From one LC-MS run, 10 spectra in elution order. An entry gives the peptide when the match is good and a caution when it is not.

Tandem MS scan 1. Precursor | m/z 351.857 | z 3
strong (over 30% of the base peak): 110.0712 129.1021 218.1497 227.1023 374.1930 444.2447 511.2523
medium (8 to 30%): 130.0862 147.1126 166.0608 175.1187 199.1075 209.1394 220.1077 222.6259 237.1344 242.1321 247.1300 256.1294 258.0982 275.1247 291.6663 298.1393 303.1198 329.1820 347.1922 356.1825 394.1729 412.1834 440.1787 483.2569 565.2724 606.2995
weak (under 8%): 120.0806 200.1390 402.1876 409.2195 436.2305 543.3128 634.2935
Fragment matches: 147.1126 (y1 +K); 218.1497 (y2 +A); 347.1922 (y3 +E); 444.2447 (y4 +P); 222.6259 (y4++); 543.3128 (y5 +V); 409.2195 (y7++ +HH); 237.1344 (b2 +VH); 374.1930 (b3 +H); 511.2523 (b4 +H); 256.1294 (b4++); 129.1021 (y1-H2O); 130.0862 (y1-NH3); 200.1390 (y2-H2O); 329.1820 (y3-H2O); 356.1825 (b3-H2O); 209.1394 (a2); 483.2569 (a4); 199.1075 (PE-CO internal); 227.1023 (PE internal); 247.1300 (HH-CO internal); 275.1247 (HH internal); 298.1393 (PEA internal); 412.1834 (HHH internal); 110.0712 (imm H)
Top candidate: VHHHVPEAK (prob. 99%)
Bonds covered: 7 of 8
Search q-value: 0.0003

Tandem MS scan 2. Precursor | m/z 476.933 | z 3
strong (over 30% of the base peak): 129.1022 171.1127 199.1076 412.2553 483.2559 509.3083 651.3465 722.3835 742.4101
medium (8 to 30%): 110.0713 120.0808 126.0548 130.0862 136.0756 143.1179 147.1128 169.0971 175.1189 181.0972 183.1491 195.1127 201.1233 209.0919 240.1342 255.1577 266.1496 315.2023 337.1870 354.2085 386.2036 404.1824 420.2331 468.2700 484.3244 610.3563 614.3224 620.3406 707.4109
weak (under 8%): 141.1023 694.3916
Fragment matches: 147.1128 (y1 +K); 315.2023 (y3 +PA); 412.2553 (y4 +P); 509.3083 (y5 +P); 255.1577 (y5++); 610.3563 (y6 +T); 707.4109 (y7 +P); 354.2085 (y7++); 386.2036 (b3 +KQE); 483.2559 (b4 +P); 651.3465 (b6 +PA); 722.3835 (b7 +A); 129.1022 (y1-H2O); 130.0862 (y1-NH3); 201.1233 (y2-NH3); 240.1342 (b2-NH3); 120.0808 (b2-H2O++); 694.3916 (a7); 141.1023 (PA-CO internal); 169.0971 (PA internal); 171.1127 (PT-CO internal); 181.0972 (PT-H2O internal); 195.1127 (PP internal); 199.1076 (PT internal); 266.1496 (PPA internal); 337.1870 (PPAA internal)
Top candidate: KQEPPAAPTPPPAK (prob. 99%)
Bonds covered: 9 of 13
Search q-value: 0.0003

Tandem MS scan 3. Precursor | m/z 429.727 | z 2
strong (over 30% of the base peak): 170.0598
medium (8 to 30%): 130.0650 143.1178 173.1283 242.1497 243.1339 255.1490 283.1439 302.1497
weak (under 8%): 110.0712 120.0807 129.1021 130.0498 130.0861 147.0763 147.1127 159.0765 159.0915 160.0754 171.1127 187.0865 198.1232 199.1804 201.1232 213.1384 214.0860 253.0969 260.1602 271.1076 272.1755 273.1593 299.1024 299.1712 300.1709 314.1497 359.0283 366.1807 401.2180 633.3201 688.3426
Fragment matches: 147.1127 (y1 +K); 688.3426 (y6); 401.2180 (y7++ +L); 171.1127 (b2 +GL); 129.1021 (y1-H2O); 130.0861 (y1-NH3); 201.1232 (y2-NH3); 300.1709 (b3-H2O); 143.1178 (a2); 110.0712 (imm H); 120.0807 (imm F)
Top candidate: GLFDHAAK (prob. 50%)

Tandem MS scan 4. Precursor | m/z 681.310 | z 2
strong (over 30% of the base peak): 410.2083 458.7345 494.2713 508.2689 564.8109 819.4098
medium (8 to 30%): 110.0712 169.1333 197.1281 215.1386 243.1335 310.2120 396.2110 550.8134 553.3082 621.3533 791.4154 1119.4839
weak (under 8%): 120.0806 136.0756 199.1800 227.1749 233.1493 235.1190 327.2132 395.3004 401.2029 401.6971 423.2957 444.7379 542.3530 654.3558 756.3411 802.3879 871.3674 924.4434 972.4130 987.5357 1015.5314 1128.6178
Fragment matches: 756.3411 (y6); 871.3674 (y7 +D); 972.4130 (y8 +T); 1119.4839 (y9 +F); 243.1335 (b2 +LE); 215.1386 (a2); 120.0806 (imm F); 136.0756 (imm Y)
Top candidate: LEFTDTSYEEK (prob. 75%)

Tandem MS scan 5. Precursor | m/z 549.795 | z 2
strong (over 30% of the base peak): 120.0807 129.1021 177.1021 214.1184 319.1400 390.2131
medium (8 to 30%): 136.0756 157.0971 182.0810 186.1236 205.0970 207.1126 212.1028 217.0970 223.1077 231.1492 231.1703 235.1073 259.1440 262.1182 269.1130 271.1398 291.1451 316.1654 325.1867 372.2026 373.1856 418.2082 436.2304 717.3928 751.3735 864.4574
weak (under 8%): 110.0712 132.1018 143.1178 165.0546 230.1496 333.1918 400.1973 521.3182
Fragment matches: 182.0810 (y1 +Y); 269.1130 (y2 +S); 230.1496 (b2 +TK); 717.3928 (b6); 136.0756 (imm Y)
Top candidate: TKYPNLISY (prob. 75%)

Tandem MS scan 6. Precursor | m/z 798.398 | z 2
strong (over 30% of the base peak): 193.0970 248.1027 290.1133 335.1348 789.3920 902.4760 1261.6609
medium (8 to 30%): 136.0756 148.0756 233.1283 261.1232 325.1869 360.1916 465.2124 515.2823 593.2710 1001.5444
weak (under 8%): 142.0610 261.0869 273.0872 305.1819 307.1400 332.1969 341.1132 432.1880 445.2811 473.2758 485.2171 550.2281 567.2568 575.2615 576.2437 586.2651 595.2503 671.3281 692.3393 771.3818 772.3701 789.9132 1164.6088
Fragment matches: 305.1819 (y3 +TGK); 465.2124 (y4 +C(+57.02)); 593.2710 (y5 +Q); 692.3393 (y6 +V); 789.3920 (y7 +P); 902.4760 (y8 +L); 1001.5444 (y9 +V); 1164.6088 (y10 +Y); 1261.6609 (y11 +P); 335.1348 (b2 +(+57.02)-YN); 432.1880 (b3 +P); 595.2503 (b4 +Y); 575.2615 (y5-H2O); 576.2437 (y5-NH3); 771.3818 (y7-H2O); 772.3701 (y7-NH3); 193.0970 (a1); 307.1400 (a2); 567.2568 (a4); 233.1283 (PY-CO internal); 261.1232 (PY internal); 325.1869 (PVQ internal); 360.1916 (PYV internal); 473.2758 (PYVL internal); 485.2171 (PVQC(+57.02) internal); 586.2651 (PVQC(+57.02)T internal); 136.0756 (imm Y)
Top candidate: (+57.02)-YNPYVLPVQC(+57.02)TGK (prob. 75%)

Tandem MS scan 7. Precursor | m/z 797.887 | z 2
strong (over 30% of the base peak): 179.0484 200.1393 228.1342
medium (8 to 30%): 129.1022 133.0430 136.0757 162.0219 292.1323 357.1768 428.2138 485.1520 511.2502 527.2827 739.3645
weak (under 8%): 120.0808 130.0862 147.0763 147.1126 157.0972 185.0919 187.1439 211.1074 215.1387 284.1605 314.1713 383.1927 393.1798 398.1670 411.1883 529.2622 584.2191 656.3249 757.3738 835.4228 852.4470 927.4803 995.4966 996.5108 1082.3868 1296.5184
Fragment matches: 179.0484 (y1 +C(+57.02)); 292.1323 (y2 +I); 393.1798 (y3 +T); 228.1342 (b2 +NL); 357.1768 (b3 +E); 428.2138 (b4 +A); 527.2827 (b5 +V); 656.3249 (b6 +E); 757.3738 (b7 +T); 927.4803 (b9 +LG); 211.1074 (b2-NH3); 411.1883 (b4-NH3); 739.3645 (b7-H2O); 852.4470 (b8-H2O); 200.1393 (a2); 187.1439 (TL-CO internal); 215.1387 (TL internal); 314.1713 (LEA internal); 133.0430 (imm C(cam))
Top candidate: NLEAVETLGSTSTIC(+57.02) (prob. 99%)
Bonds covered: 10 of 14
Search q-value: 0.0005

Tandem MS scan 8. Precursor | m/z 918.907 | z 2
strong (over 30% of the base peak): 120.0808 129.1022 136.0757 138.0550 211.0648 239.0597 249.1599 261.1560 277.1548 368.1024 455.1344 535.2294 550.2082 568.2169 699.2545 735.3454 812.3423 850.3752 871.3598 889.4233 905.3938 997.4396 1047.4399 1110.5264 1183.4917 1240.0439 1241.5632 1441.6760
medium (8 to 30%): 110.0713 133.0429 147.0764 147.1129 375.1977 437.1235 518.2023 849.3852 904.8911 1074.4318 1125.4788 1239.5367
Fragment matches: 147.1129 (y1 +K); 261.1560 (y2 +N); 375.1977 (y3 +N); 535.2294 (y4 +C(+57.02)); 735.3454 (y6 +SI); 850.3752 (y7 +D); 997.4396 (y8 +F); 1110.5264 (y9 +L); 1241.5632 (y10 +M); 1441.6760 (y12 +SL); 129.1022 (y1-H2O); 518.2023 (y4-NH3); 110.0713 (imm H); 120.0808 (imm F); 133.0429 (imm C(cam))
Top candidate: M(+15.99)HE(-18.01)SLMLFDSIC(+57.02)NNK (prob. 85%)
Bonds covered: 10 of 14
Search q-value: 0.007

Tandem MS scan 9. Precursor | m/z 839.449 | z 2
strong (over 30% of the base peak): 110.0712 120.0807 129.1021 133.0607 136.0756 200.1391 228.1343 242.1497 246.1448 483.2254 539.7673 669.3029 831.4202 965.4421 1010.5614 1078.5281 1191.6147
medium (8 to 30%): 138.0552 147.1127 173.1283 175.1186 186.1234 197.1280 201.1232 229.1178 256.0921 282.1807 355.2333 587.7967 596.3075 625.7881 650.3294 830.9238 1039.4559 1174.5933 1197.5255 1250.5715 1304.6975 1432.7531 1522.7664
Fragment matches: 133.0607 (y1 +N); 246.1448 (y2 +I); 650.3294 (b6); 965.4421 (b9 +SNN); 483.2254 (b9++); 1078.5281 (b10 +L); 539.7673 (b10++); 1191.6147 (b11 +L); 596.3075 (b11++); 1304.6975 (b12 +I); 1432.7531 (b14 +GA); 228.1343 (y2-H2O); 229.1178 (y2-NH3); 1010.5614 (y10-H2O); 1174.5933 (b11-NH3); 587.7967 (b11-NH3++); 173.1283 (IS-CO internal); 201.1232 (IS internal); 242.1497 (IGA internal); 355.2333 (LIGA internal); 110.0712 (imm H)
Top candidate: GHLDNISNNLLIGAIN (prob. 90%)
Bonds covered: 7 of 15
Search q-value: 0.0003

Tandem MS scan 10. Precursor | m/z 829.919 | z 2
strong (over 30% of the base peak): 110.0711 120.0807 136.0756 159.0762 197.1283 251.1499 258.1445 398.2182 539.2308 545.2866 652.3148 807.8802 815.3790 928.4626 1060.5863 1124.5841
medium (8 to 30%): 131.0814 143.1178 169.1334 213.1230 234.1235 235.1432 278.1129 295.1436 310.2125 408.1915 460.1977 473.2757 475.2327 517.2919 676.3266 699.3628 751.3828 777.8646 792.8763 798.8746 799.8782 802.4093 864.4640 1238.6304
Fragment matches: 408.1915 (y3 +M(+15.99)NK); 539.2308 (y4 +M); 652.3148 (y5 +I); 815.3790 (y6 +Y); 928.4626 (y7 +I); 1124.5841 (y9 +PV); 1238.6304 (y10 +N); 159.0762 (b2 +SA); 258.1445 (b3 +V); 475.2327 (y4-CH4SO); 751.3828 (y6-CH4SO); 864.4640 (y7-CH4SO); 1060.5863 (y9-CH4SO); 131.0814 (a2); 310.2125 (PVI internal); 473.2757 (PVIY internal); 136.0756 (imm Y)
Top candidate: SAVYNPVIYIMM(+15.99)NK (prob. 98%)
Bonds covered: 9 of 13
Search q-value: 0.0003

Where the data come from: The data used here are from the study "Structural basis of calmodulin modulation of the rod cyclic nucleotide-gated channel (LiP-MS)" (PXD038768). The sample comes from Bos taurus. Sample conditions: material: rod outer segment membranes. Digestion: trypsin. Acquisition details: instrument Orbitrap Exploris 480, fragmentation HCD.